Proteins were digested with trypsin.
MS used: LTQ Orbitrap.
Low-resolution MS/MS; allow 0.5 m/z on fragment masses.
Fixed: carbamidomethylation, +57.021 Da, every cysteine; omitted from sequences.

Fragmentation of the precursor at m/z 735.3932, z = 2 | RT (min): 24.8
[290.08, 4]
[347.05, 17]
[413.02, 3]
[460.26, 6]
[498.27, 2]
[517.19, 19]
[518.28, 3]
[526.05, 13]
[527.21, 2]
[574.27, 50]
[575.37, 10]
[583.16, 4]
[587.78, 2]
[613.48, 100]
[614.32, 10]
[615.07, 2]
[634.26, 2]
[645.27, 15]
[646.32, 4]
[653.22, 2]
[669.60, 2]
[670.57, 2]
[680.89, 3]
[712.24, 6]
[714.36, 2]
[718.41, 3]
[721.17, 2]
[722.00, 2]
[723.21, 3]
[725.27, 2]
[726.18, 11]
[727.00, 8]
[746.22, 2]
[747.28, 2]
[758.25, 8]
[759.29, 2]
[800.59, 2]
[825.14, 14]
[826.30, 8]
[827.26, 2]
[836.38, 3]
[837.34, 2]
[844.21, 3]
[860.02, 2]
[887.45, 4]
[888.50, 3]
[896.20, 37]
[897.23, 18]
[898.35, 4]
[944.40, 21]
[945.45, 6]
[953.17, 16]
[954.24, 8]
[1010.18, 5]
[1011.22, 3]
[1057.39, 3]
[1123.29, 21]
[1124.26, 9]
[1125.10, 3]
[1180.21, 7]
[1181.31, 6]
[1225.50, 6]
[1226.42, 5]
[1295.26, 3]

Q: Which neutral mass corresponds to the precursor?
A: Computed: 1468.772 Da. Method: (m/z − 1.00728) × 2.

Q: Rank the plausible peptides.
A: MLPALGELAGGIGDR
Probability correct: 0.99

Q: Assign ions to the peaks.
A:
613.48 y13^2+
574.27 y6
896.20 b9
1123.29 b12
944.40 y10
517.19 y5
897.23 b9 M+1
347.05 y3
953.17 b10
645.27 y7
825.14 b8
526.05 b5
726.18 parent-H2O^2+
575.37 y6 M+1
1124.26 b12 M+1
826.30 b8 M+1
954.24 b10 M+1
758.25 y8
712.24 b7
460.26 y4
945.45 y10 M+1
1225.50 y13
1226.42 y13 M+1
887.45 y9
290.08 y2
583.16 b6
646.32 y7 M+1
518.28 y5 M+1
413.02 b4
1057.39 y11
527.21 b5 M+1
759.29 y8 M+1